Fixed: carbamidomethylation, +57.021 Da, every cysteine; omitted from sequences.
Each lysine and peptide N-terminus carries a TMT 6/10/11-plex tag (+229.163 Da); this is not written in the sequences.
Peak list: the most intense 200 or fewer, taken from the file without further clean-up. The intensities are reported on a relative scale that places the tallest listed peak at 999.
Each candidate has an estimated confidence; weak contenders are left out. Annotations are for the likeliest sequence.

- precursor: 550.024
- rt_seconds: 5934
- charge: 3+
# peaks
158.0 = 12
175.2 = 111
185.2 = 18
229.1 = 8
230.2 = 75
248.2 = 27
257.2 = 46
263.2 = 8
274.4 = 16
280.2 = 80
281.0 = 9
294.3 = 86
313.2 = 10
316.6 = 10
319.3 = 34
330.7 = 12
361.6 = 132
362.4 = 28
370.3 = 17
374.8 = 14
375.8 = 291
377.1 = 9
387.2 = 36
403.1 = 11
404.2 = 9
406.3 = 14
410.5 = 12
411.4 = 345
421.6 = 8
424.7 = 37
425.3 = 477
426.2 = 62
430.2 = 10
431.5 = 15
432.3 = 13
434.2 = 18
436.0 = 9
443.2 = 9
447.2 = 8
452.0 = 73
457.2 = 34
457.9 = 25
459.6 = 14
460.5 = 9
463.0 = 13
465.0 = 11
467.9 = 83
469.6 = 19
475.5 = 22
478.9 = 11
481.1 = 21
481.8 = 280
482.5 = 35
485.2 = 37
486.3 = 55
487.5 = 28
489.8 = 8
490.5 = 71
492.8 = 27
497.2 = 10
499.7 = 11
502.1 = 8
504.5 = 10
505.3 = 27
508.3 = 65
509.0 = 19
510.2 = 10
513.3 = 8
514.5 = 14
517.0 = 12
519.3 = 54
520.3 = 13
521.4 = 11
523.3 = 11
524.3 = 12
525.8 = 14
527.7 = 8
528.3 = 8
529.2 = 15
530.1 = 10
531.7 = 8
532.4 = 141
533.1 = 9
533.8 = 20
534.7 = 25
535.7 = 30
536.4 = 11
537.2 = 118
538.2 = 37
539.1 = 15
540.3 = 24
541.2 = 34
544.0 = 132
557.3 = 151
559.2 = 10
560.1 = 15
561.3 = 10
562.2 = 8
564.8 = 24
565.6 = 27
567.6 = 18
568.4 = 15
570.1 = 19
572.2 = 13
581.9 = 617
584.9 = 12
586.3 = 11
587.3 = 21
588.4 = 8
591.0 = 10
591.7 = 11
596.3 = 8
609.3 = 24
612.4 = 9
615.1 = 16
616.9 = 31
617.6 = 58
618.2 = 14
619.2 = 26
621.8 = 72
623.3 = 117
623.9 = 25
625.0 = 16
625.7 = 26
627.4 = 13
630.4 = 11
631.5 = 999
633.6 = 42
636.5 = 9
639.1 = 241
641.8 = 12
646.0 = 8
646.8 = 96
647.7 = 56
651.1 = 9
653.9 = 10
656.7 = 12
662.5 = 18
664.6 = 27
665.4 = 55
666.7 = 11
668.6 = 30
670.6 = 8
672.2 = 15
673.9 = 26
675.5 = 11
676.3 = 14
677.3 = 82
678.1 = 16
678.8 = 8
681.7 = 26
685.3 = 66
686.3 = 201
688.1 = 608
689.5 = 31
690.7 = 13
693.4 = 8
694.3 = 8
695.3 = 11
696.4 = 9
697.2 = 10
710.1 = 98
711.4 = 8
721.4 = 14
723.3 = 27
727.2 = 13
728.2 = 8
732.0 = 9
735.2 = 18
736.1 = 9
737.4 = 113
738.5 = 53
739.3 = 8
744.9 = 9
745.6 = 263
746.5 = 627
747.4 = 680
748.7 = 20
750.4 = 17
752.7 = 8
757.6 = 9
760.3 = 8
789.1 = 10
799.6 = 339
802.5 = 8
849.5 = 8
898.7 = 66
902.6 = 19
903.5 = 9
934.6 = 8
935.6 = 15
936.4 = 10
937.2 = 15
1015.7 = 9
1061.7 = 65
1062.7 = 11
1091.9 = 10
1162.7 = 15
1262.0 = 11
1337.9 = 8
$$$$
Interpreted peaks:
  175.2 y1 +R
  387.2 y3 +IV
  486.3 y4 +V
  557.3 y5 +A
  686.3 y6 +E
  799.6 y7 +I
  898.7 y8 +V
  1061.7 y9 +Y
  587.3 b1 +K
  294.3 b1^2+
  375.8 b2^2+ +Y
  425.3 b3^2+ +V
  481.8 b4^2+ +I
  581.9 b6^2+ +EA
  631.5 b7^2+ +V
  688.1 b8^2+ +I
  737.4 b9^2+ +V
  257.2 y2-17
  537.2 b5-18^2+
  544.0 p-18^3+
  588.4 b1 M+1
  1062.7 y9 M+1
Proposed peptides:
1) KYVIEAVIVR | almost certain
Modified residues: only the fixed ones; Monoisotopic mass: 1647.0489 Da; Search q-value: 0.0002; Source protein: Cullin 1 (PAPYR_2292, A0ABQ8UQZ9); Protein positions: 723-732; Residues the ladder does not order: none

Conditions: Sample origin: Paratrimastix pyriformis. Conditions of this sample: material: cells; tmt channels: differential centrifugation subcellular fractions (LOPIT). Proteins were subjected to digestion with trypsin. Instrument: Orbitrap Fusion (fragmentation by CID). Expect fragment mass errors of up to 0.5 m/z.